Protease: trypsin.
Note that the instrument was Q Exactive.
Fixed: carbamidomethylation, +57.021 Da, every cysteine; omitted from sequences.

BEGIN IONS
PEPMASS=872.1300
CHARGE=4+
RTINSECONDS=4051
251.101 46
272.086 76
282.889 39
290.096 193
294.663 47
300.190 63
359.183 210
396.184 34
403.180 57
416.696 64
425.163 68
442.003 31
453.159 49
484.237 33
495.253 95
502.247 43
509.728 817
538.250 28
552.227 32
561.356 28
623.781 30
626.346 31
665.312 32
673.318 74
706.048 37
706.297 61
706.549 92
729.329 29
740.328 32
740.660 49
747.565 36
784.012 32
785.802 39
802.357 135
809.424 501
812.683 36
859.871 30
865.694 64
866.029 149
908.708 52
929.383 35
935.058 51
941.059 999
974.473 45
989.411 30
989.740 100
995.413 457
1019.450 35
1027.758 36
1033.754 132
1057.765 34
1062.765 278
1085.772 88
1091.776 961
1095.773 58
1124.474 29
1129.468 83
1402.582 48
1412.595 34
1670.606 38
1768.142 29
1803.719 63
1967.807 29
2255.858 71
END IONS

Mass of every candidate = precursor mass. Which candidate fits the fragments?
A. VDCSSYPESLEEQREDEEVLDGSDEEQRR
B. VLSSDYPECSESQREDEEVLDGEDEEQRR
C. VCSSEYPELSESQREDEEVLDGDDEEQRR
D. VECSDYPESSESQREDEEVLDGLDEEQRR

The answer is VLSSDYPECSESQREDEEVLDGEDEEQRR, option B.

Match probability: 0.99
Assigned peaks: {"int. SSD-H2O": 272.086, "int. SSD": 290.096, "y4²⁺": 294.663, "b3": 300.190, "y5²⁺": 359.183, "int. LSSD": 403.180, "y6²⁺": 416.696, "int. SSDY": 453.159, "b5-H2O": 484.237, "b5": 502.247, "y8²⁺": 509.728, "y10²⁺": 623.781, "b6": 665.312, "y11²⁺": 673.318, "y12-NH3²⁺": 729.329, "y18³⁺": 740.328, "y18³⁺ iso1": 740.660, "y13²⁺": 802.357, "y14²⁺": 859.871, "y21³⁺": 865.694, "y21³⁺ iso1": 866.029, "y22³⁺": 908.708, "y23³⁺": 941.059, "y24³⁺": 995.413, "y25³⁺": 1033.754, "y26³⁺": 1062.765, "y27³⁺": 1091.776, "y28³⁺": 1129.468, "y23-NH3²⁺": 1402.582}